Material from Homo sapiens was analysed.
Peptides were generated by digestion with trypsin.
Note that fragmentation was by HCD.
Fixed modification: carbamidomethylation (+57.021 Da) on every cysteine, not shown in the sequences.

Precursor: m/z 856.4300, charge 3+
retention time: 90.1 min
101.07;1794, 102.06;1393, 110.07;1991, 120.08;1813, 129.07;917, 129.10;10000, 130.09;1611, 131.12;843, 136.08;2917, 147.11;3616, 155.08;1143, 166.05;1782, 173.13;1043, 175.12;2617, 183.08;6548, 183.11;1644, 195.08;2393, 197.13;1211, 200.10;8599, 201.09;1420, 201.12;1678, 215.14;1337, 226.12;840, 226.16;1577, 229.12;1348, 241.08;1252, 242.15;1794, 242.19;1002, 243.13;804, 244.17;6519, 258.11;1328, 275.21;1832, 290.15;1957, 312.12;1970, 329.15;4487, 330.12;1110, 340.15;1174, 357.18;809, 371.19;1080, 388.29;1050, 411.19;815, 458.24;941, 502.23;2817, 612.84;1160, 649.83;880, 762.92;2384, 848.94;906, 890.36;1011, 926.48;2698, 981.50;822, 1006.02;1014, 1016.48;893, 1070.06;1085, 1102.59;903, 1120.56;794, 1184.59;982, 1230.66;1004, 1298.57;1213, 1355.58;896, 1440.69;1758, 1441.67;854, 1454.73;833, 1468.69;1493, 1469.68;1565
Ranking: {"AQEVEAELLESHQEETNQLLKK with an M+1 precursor": "40%", "AQEVEAELLESHQ[+0.9840]EETNQLLKK": "20%", "AQEVEAELLESHQEETN[+0.9840]QLLKK": "15%", "AQEVEAELLESHQEETNQ[+0.9840]LLKK": "15%", "other": "10%"}
Taxon: Homo sapiens; Neutral mass: 2566.268 Da (M+1 peak)
Identified fragments, taking the likeliest candidate:
101.07	immonium Q
102.06	immonium E
110.07	immonium H
129.10	y1-H2O
130.09	y1-NH3
147.11	y1
183.08	b2-NH3
200.10	b2
275.21	y2
312.12	b3-NH3
329.15	b3
357.18	internal QEV
388.29	y3
411.19	b4-NH3
848.94	y14++